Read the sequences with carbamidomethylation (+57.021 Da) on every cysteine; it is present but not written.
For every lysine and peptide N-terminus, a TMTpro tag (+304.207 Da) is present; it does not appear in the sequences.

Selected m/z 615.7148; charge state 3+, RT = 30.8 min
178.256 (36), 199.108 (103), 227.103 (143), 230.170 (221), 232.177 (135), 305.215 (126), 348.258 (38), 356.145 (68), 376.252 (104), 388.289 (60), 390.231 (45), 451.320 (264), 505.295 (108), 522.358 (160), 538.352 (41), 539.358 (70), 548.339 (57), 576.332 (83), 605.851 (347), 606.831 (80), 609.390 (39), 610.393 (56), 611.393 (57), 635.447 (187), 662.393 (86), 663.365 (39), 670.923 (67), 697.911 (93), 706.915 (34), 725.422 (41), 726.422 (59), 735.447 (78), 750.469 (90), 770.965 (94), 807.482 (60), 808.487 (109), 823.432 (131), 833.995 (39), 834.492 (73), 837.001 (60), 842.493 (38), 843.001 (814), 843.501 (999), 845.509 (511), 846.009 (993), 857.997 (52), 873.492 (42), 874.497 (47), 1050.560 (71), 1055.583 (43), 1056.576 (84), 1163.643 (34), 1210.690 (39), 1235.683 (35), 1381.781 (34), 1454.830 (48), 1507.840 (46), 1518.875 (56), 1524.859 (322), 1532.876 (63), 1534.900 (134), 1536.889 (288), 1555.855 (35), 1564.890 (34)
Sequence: AEASKDIAK, 0.99
Modified residues: only the fixed ones | Elemental formula: C63[13C]21H144N14[15N]6O24 | Mass error: +2.0 ppm | Matched intensity: 23% | Protein: Titin (Ttn, A2ASS6) | Protein positions: 34515-34523 | Protein's organism: Mus musculus | Order not shown by the fragments: none
Peak labels:
* 451.32 = y1
* 522.36 = y2
* 635.45 = y3
* 750.47 = y4
* 670.92 = y7^2
* 735.45 = y8^2
* 376.25 = b1
* 505.30 = b2
* 576.33 = b3
* 663.37 = b4
* 548.34 = b5^2
* 1210.69 = b6
* 605.85 = b6^2
* 662.39 = b7^2
* 697.91 = b8^2
* 348.26 = a1
* 305.22 = tag ion

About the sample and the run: Taxonomy: Mus musculus. Sample details: material: heart. For digestion, trypsin was used. Instrument and fragmentation method: Orbitrap Fusion Lumos, HCD.